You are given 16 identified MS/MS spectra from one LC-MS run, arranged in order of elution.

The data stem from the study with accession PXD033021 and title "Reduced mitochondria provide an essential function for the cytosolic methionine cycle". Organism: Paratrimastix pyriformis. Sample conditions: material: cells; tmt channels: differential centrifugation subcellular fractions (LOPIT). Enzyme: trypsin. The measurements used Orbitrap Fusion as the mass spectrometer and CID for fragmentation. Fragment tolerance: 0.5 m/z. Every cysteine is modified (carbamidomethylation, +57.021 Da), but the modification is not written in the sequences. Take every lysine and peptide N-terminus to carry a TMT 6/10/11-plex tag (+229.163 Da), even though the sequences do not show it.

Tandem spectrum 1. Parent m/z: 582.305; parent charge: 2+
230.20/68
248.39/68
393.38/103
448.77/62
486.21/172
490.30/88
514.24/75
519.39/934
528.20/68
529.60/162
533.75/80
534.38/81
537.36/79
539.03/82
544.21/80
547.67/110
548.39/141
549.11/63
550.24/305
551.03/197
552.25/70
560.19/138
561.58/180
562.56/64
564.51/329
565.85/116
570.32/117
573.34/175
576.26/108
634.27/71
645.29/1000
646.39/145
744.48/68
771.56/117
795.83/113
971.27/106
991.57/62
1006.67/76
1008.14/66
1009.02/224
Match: YHDVSTGR - probable
Theoretical neutral mass: 1162.5934 Da
Protein's organism: Paratrimastix pyriformis
Observed mass: 1162.595 Da
Fragment annotation: {"b3": 645.29, "y5": 519.39, "prec-H2O++": 573.34, "b3 isotope": 646.39, "y7": 771.56, "b1": 393.38, "y6": 634.27, "b4": 744.48}

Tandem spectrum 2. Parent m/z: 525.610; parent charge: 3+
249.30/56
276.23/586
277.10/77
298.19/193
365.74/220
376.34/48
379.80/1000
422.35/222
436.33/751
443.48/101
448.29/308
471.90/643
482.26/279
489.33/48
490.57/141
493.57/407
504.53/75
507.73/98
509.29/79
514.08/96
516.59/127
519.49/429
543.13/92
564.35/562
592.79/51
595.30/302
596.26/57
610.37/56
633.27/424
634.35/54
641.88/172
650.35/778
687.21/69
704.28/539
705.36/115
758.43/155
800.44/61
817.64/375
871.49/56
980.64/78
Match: DHLYIANAGDTR - secure
Theoretical neutral mass: 1573.8052 Da
Protein's organism: Paratrimastix pyriformis
Observed mass: 1573.808 Da
Fragment annotation: {"b4++": 379.80, "b10++": 650.35, "b5++": 436.33, "b6++": 471.90, "y2": 276.23, "b8++": 564.35, "y7": 704.28, "y6": 633.27, "y8": 817.64, "y4": 448.29, "b3": 595.30, "b2": 482.26, "b3++": 298.19, "b4": 758.43, "y9++": 490.57, "y7 isotope": 705.36, "y9": 980.64, "y8-NH3": 800.44, "b3 isotope": 596.26, "b5": 871.49, "y6 isotope": 634.35, "b9++": 592.79}

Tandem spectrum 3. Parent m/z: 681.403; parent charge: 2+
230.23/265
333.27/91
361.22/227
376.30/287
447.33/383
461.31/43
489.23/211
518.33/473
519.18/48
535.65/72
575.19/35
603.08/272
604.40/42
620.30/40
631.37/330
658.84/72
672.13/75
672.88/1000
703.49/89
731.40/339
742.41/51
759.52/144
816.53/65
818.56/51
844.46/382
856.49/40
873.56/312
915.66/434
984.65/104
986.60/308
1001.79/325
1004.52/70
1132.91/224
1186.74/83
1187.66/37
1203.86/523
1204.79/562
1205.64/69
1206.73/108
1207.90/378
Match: MQNQLAAK - secure
Theoretical neutral mass: 1360.7903 Da
Protein's organism: Paratrimastix pyriformis
Observed mass: 1360.791 Da
Fragment annotation: {"prec-H2O++": 672.88, "y3": 518.33, "b6": 915.66, "y2": 447.33, "b5": 844.46, "b4": 731.40, "y4": 631.37, "y7": 1001.79, "y6": 873.56, "b7": 986.60, "y1": 376.30, "b1": 361.22, "b2": 489.23, "y5": 759.52, "y7-NH3": 984.65, "a1": 333.27, "a4": 703.49, "a5": 816.53, "y5-NH3": 742.41, "y3 isotope": 519.18, "a2": 461.31, "y6-NH3": 856.49, "a3": 575.19}

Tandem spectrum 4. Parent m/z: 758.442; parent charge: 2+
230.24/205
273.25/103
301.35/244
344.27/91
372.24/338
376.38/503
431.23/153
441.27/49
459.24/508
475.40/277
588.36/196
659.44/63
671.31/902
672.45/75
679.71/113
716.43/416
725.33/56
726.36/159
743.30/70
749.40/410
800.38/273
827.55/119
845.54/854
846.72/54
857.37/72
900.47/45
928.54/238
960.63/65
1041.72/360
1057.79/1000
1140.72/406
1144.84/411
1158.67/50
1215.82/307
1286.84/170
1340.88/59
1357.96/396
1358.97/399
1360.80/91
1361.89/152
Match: AASPDEGALVK - secure
Theoretical neutral mass: 1514.8710 Da
Protein's organism: Paratrimastix pyriformis
Observed mass: 1514.869 Da
Fragment annotation: {"y8": 1057.79, "b5": 671.31, "y6": 845.54, "b3": 459.24, "y1": 376.38, "y5": 716.43, "y9": 1144.84, "prec-H2O++": 749.40, "b10": 1140.72, "b9": 1041.72, "b2": 372.24, "y10": 1215.82, "y2": 475.40, "b6": 800.38, "b1": 301.35, "b8": 928.54, "y3": 588.36, "a3": 431.23, "y6-H2O": 827.55, "a1": 273.25, "a2": 344.27, "b5 isotope": 672.45, "b7": 857.37, "y7": 960.63, "y4": 659.44, "y6 isotope": 846.72, "b3-H2O": 441.27, "a8": 900.47}

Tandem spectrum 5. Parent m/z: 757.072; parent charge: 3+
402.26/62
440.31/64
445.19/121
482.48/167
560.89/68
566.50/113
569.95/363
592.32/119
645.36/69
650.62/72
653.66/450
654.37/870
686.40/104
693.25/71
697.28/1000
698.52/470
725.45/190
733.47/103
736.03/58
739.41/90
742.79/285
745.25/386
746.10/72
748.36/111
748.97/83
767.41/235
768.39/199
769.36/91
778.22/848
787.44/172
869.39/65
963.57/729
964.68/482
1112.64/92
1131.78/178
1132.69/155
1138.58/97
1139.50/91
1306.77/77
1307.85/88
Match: SQPGPAPVPAPATTAPCPPAR - probable
Theoretical neutral mass: 2268.1888 Da
Protein's organism: Paratrimastix pyriformis
Observed mass: 2268.194 Da
Fragment annotation: {"y6": 697.28, "b15-H2O++": 778.22, "b8": 963.57, "b8 isotope": 964.68, "y13++": 653.66, "y11++": 569.95, "b6": 767.41, "y7": 768.39, "b10": 1131.78, "b8++": 482.48, "b10 isotope": 1132.69, "b2": 445.19, "b10++": 566.50, "y11": 1138.58, "y7 isotope": 769.36, "a6": 739.41, "y13": 1306.77, "b12++": 650.62, "y11-H2O++": 560.89, "y8": 869.39, "y4": 440.31}

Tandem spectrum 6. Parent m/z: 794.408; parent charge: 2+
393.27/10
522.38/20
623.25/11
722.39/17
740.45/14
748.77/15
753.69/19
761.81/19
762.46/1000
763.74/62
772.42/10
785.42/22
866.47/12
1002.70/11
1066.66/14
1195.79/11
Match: YETVTLCGM(ox)IR - probable
Theoretical neutral mass: 1586.7999 Da
Protein's organism: Paratrimastix pyriformis
Observed mass: 1586.801 Da
Fragment annotation: {"prec-H2O++": 785.42, "b2": 522.38}

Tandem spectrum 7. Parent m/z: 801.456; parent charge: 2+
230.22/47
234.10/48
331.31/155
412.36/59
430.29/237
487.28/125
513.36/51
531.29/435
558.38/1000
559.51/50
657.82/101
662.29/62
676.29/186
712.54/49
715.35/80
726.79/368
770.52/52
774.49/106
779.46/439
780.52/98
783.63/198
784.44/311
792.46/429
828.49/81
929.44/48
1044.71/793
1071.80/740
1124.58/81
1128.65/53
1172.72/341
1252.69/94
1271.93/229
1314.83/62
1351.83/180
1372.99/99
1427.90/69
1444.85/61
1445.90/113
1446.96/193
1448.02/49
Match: TVTPSLTDAQALR - secure
Theoretical neutral mass: 1600.8987 Da
Protein's organism: Paratrimastix pyriformis
Observed mass: 1600.897 Da
Fragment annotation: {"y5": 558.38, "b8": 1044.71, "y10": 1071.80, "b3": 531.29, "prec-H2O++": 792.46, "y11": 1172.72, "b2": 430.29, "y12": 1271.93, "b1": 331.31, "y4": 487.28, "y7": 774.49, "b6": 828.49, "b5": 715.35, "b12": 1427.90, "b11": 1314.83, "b2-H2O": 412.36, "b3-H2O": 513.36, "y5 isotope": 559.51, "b7": 929.44}

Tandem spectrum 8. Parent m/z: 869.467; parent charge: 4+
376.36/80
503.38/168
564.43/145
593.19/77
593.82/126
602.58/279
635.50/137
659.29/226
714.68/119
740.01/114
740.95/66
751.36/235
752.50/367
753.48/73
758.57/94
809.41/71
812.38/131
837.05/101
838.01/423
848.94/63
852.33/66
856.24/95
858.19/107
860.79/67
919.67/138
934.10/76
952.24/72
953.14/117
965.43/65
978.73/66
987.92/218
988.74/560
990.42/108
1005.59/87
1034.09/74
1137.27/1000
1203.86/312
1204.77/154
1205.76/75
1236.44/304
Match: RATGAAAPAPDQAAPAEGAAPSIPTPVGSTGMK - probable
Theoretical neutral mass: 3473.8342 Da
Protein's organism: Paratrimastix pyriformis
Observed mass: 3473.839 Da
Fragment annotation: {"y5": 752.50, "y10": 1203.86, "y10++": 602.58, "y13++": 751.36, "y11++": 659.29, "b20++": 987.92, "y8++": 503.38, "y10 isotope": 1204.77, "y3": 564.43, "b14++": 740.01, "y8": 1005.59, "y1": 376.36, "y5 isotope": 753.48, "y6": 809.41, "b9-H2O": 978.73}

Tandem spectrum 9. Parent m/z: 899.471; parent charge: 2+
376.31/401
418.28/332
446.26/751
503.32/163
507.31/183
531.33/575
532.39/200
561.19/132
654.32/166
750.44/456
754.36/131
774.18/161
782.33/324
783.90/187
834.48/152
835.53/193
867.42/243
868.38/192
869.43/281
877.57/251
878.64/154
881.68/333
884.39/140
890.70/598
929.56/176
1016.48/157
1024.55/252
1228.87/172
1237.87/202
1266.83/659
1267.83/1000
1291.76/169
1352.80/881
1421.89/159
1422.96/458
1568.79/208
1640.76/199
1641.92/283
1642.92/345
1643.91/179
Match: GGYFQLENVDASIR - probable
Theoretical neutral mass: 1796.9260 Da
Protein's organism: Paratrimastix pyriformis
Observed mass: 1796.927 Da
Fragment annotation: {"b10": 1352.80, "y4": 446.26, "prec-H2O++": 890.70, "b5": 782.33, "b7": 1024.55, "b6-H2O": 877.57, "a6": 867.42, "b9": 1237.87, "b3": 507.31, "y11": 1291.76, "b4": 654.32, "y7": 774.18, "y9": 1016.48, "b6-H2O isotope": 878.64, "y5": 561.19, "a5": 754.36}

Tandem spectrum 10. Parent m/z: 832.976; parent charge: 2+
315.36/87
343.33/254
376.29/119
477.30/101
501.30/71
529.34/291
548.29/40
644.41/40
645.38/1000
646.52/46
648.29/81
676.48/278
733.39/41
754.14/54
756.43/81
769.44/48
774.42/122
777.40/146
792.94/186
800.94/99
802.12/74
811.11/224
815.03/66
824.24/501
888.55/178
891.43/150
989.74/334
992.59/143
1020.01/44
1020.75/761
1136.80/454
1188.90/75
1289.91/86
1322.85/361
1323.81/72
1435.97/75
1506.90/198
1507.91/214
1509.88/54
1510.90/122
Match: LWFTNEPATK - secure
Theoretical neutral mass: 1663.9339 Da
Protein's organism: Paratrimastix pyriformis
Observed mass: 1663.937 Da
Fragment annotation: {"y4": 645.38, "b6": 1020.75, "prec-H2O++": 824.24, "y8": 1136.80, "y9": 1322.85, "y7": 989.74, "b2": 529.34, "b3": 676.48, "b1": 343.33, "y6": 888.55, "b5": 891.43, "b4": 777.40, "a6": 992.59, "y5": 774.42, "y1": 376.29, "y2": 477.30, "a1": 315.36, "b9": 1289.91, "a3": 648.29, "y5-H2O": 756.43, "b8": 1188.90, "y9 isotope": 1323.81, "a2": 501.30, "y4 isotope": 646.52, "y3": 548.29}

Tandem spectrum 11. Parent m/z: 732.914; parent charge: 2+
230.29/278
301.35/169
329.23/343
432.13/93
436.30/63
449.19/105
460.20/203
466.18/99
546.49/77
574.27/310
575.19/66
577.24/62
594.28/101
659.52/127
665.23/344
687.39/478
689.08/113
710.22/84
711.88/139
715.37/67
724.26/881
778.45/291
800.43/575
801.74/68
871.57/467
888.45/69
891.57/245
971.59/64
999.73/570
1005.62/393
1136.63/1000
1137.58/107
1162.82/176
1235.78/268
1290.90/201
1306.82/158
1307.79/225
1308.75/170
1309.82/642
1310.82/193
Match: VMNLLAQYQR - secure
Theoretical neutral mass: 1463.8122 Da
Protein's organism: Paratrimastix pyriformis
Observed mass: 1463.813 Da
Fragment annotation: {"y9": 1136.63, "prec-H2O++": 724.26, "b5": 800.43, "b7": 999.73, "b4": 687.39, "b6": 871.57, "y8": 1005.62, "y5": 665.23, "b1": 329.23, "b3": 574.27, "y6": 778.45, "y7": 891.57, "b2": 460.20, "b9": 1290.90, "b8": 1162.82, "a1": 301.35, "a4": 659.52, "y9 isotope": 1137.58, "y3-NH3": 449.19, "y4": 594.28, "y3": 466.18, "a2": 432.13, "a3": 546.49, "b3 isotope": 575.19, "a7": 971.59, "y4-NH3": 577.24}

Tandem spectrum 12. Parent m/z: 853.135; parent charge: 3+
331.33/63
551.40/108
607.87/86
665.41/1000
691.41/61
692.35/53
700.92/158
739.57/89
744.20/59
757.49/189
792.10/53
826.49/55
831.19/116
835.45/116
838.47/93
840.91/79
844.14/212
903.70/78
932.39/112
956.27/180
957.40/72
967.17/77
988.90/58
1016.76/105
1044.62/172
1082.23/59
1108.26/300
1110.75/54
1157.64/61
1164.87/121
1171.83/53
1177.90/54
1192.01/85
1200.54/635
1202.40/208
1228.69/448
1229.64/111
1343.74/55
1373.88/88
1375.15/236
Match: ITTAQKLDALSSMGGVMGYR - secure
Theoretical neutral mass: 2556.3810 Da
Protein's organism: Paratrimastix pyriformis
Observed mass: 2556.383 Da
Fragment annotation: {"b8++ or y6-NH3": 665.41, "y12": 1228.69, "y19++": 1108.26, "b10++": 757.49, "y10": 1044.62, "b9++": 700.92, "y12 isotope": 1229.64, "b6++": 551.40, "b16++": 1016.76, "y7": 739.57, "b7++": 607.87, "b15++": 967.17, "y11": 1157.64, "b17++": 1082.23, "y13": 1343.74, "b18++": 1110.75, "b11-H2O++": 792.10}

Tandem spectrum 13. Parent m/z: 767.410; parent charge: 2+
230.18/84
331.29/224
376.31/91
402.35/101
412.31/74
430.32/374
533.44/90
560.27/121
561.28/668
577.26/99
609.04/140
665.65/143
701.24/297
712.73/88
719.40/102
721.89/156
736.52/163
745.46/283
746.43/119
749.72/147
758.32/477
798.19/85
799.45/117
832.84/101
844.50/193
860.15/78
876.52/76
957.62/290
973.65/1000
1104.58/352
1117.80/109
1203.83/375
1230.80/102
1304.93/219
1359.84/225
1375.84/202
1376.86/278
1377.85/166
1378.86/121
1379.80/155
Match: TVMPWLCLER - secure
Theoretical neutral mass: 1532.8046 Da
Protein's organism: Paratrimastix pyriformis
Observed mass: 1532.805 Da
Fragment annotation: {"y7": 973.65, "b3": 561.28, "prec-H2O++": 758.32, "y9": 1203.83, "b2": 430.32, "y8": 1104.58, "b6": 957.62, "b9": 1359.84, "b1": 331.29, "b5": 844.50, "y4-NH3": 560.27, "b8": 1230.80, "a2": 402.35, "y4": 577.26, "a3": 533.44, "y6": 876.52, "b2-H2O": 412.31}

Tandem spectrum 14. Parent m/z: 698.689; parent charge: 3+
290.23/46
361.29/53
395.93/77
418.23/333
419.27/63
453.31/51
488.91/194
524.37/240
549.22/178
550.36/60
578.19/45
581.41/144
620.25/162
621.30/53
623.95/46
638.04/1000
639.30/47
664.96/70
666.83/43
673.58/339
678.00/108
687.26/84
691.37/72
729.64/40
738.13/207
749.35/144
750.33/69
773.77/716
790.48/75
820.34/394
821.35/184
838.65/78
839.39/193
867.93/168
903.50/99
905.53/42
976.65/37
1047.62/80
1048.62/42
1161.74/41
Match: GYGALVDAANIAEAMGADR - secure
Theoretical neutral mass: 2093.0414 Da
Protein's organism: Paratrimastix pyriformis
Observed mass: 2093.045 Da
Fragment annotation: {"b11++": 638.04, "b14++": 773.77, "y8": 820.34, "b12++": 673.58, "y4": 418.23, "y10++ or b9++": 524.37, "b13++": 738.13, "b8++": 488.91, "b15++": 839.39, "y8 isotope": 821.35, "y5": 549.22, "b16++": 867.93, "y6": 620.25, "y7": 749.35, "b10++": 581.41, "b9": 1047.62, "b6": 790.48, "b5": 691.37, "y7 isotope": 750.33, "y4 isotope": 419.27, "y6 isotope": 621.30, "y3": 361.29, "b7++": 453.31, "y2": 290.23, "b4": 578.19, "b9 isotope": 1048.62, "b7": 905.53, "b10": 1161.74, "b8": 976.65}

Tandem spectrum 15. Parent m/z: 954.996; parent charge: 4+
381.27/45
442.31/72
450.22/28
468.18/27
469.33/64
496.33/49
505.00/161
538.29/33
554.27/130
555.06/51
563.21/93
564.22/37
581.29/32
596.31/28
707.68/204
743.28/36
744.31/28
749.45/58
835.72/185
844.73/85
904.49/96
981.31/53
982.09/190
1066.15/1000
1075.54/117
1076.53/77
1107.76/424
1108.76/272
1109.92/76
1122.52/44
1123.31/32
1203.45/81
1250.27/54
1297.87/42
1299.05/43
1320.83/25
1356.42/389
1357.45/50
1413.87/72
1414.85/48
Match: IVPGPEDAVPDPASLPAPPPSVAPLQPDEEAMLDR - probable
Theoretical neutral mass: 3815.9494 Da
Protein's organism: Paratrimastix pyriformis
Observed mass: 3815.955 Da
Fragment annotation: {"b9": 1107.76, "b9 isotope": 1108.76, "y12++": 707.68, "y15++ or b15-H2O++": 835.72, "b8++": 505.00, "b9++": 554.27, "y9": 1075.54, "b15++": 844.73, "y10": 1203.45, "y9 isotope": 1076.53, "y12": 1413.87, "b2": 442.31, "y12 isotope": 1414.85, "y21++": 1122.52, "y9++": 538.29, "b4": 596.31}

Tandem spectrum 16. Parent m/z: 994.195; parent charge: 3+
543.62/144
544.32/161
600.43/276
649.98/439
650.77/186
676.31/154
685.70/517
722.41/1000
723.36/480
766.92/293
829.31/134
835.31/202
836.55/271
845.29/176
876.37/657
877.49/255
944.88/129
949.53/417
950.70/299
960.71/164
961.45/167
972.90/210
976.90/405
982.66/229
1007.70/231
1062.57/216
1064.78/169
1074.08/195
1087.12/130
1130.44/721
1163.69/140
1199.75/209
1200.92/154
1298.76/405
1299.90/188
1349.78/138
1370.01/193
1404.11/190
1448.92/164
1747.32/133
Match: CEELDLPLVAYVDATLNIPDVVHR - secure
Theoretical neutral mass: 2979.5578 Da
Protein's organism: Paratrimastix pyriformis
Observed mass: 2979.563 Da
Fragment annotation: {"y6": 722.41, "b18++": 1130.44, "b5": 876.37, "b10++": 685.70, "y6 isotope": 723.36, "b9++": 649.98, "y8": 949.53, "b9": 1298.76, "y8 isotope": 950.70, "b11++": 766.92, "b8++": 600.43, "b5 isotope": 877.49, "b16-H2O++": 1007.70, "y9": 1062.57, "b8": 1199.75, "y7": 835.31, "b23++": 1404.11, "b9 isotope": 1299.90, "b17-H2O++": 1064.78, "a6": 961.45, "y13": 1448.92, "b8 isotope": 1200.92, "y10": 1163.69, "y12": 1349.78}